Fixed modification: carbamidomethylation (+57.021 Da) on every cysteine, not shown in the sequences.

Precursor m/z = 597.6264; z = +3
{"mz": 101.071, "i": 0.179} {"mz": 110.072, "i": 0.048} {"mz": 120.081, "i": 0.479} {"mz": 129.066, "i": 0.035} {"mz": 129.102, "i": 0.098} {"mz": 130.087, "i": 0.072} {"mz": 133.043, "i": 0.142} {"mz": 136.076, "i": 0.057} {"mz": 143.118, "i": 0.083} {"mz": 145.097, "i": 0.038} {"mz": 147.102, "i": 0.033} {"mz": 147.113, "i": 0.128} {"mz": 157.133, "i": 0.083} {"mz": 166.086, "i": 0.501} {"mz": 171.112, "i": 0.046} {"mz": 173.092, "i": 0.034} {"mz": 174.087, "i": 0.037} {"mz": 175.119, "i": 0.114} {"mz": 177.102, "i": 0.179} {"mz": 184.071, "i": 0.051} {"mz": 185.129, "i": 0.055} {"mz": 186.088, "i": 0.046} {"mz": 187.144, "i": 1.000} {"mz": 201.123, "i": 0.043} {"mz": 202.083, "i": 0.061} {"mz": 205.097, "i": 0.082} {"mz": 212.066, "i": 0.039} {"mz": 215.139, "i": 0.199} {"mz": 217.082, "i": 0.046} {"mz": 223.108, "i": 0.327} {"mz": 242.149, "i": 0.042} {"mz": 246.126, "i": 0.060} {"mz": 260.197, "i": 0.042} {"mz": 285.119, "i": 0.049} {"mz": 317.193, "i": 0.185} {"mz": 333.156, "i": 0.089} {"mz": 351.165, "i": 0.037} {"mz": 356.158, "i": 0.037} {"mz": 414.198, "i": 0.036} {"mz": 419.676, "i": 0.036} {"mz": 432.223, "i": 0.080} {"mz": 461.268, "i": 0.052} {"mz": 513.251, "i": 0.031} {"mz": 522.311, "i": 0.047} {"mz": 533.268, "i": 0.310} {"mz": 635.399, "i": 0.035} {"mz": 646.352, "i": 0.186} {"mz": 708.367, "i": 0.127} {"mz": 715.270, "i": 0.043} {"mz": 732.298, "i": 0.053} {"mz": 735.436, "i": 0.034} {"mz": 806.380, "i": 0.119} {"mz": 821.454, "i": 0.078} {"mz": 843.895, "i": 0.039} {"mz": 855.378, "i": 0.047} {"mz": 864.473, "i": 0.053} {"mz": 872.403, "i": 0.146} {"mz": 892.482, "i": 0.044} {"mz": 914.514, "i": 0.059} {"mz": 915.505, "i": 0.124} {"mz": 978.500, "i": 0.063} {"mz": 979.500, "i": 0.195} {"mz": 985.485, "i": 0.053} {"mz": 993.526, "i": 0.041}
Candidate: NNQRPFDLCITDAAR
Confidence: 0.99
Modifications: only the fixed ones
Theoretical neutral mass: 1789.8530 Da
Precursor mass error: +2.5 ppm
Intensity explained: 30%
Bond coverage: 8 of 14
Precursor neutral mass: 1789.857 Da
Order not shown by the fragments: N1-R4, P5-D7
Fragment ions: {"175.119": "y1", "317.193": "y3", "432.223": "y4", "533.268": "y5", "646.352": "y6", "806.380": "y7", "513.251": "b4", "872.403": "b7", "985.485": "b8", "212.066": "b2-NH3", "855.378": "b7-NH3", "101.071": "immonium Q", "120.081": "immonium F", "133.043": "immonium C(cam)"}

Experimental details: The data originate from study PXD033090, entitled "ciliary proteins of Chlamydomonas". The sample originates from Chlamydomonas reinhardtii. Experimental condition: strain: 21gr (CC-1690, mt+); genotype: wild type; material: cilia. For digestion, trypsin was used. The mass spectrometer used was Q Exactive HF, with HCD as the fragmentation method.